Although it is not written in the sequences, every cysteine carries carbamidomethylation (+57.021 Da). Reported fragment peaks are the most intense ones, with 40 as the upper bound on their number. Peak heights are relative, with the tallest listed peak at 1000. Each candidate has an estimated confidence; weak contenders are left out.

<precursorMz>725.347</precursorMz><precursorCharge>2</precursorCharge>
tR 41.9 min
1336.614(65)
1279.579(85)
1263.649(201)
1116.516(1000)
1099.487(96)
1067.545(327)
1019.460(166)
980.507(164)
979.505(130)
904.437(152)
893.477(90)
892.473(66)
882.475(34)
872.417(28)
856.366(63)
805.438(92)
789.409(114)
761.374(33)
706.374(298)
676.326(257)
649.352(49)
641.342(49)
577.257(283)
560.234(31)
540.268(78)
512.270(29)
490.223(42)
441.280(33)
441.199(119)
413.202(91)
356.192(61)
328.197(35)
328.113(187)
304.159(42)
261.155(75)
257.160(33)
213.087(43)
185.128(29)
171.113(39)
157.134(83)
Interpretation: IGYPDDIVSNDNK, probability 0.99
Modifications: none
Formula: C62H96N16O24
Protein match: Neprilysin (MME, P08473)
Residues the ladder does not order: I1-G2, N10-D11, N12-K13
Assigned peaks:
y2 261.155
y4 490.223
y5 577.257
y6 676.326
y7 789.409
y8 904.437
y9 1019.460
y10 1116.516
y11 1279.579
b2 171.113
y5-NH3 560.234
y10-NH3 1099.487
internal PD 213.087
internal PDD 328.113
internal PDDI 441.199
internal PDDIV 540.268
Another precursor seems to contribute: AIGGGLSSVGGGSSTIK, charge 2, m/z 724.39; its peaks: b2 185.128, b5 356.192, y7 649.352, y8 706.374, y9 805.438, y10 892.473, y11 979.505, y15 1263.649

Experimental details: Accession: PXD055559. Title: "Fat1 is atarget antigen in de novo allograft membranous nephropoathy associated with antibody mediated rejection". Material from Homo sapiens was analysed. Glomeruli laser-microdissected from 10 µm FFPE kidney sections, heat-extracted, trypsin-digested; nanoLC-ESI-MS/MS on Q Exactive or Orbitrap Exploris 480 with Ultimate 3000 RSLCnano, data-dependent acquisition, label-free. Experimental condition: material: kidney allograft glomeruli (laser-microdissected, FFPE). Protease: trypsin.